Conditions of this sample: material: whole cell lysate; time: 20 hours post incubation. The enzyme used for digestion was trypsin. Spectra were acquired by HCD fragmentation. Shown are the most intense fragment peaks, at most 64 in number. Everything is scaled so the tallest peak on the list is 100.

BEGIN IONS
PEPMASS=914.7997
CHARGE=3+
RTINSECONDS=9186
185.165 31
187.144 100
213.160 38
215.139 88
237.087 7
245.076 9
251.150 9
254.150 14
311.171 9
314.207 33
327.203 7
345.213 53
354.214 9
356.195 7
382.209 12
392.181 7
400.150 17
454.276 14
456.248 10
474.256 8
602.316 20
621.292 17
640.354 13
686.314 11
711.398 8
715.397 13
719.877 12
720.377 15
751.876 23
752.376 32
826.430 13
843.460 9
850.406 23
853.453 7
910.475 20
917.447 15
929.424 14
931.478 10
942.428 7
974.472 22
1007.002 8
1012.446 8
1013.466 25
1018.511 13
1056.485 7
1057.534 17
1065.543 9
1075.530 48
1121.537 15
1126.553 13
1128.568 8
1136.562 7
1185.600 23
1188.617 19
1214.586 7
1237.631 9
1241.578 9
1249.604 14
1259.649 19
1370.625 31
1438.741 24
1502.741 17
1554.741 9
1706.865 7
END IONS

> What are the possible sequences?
{"APTATHDGVYLDEIAIGSGYAWGHLK": "highly likely, 90%"}

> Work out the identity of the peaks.
y4 (454.276) | y5 (640.354) | y6 (711.398) | y8 (931.478) | y9 (1018.511) | y10 (1075.530) | y11 (1188.617) | y12 (1259.649) | b9 (850.406) | b10 (1013.466) | b11 (1126.553) | b12 (1241.578) | b12 2+ (621.292) | b13 (1370.625) | b15 (1554.741) | int(YLD) (392.181)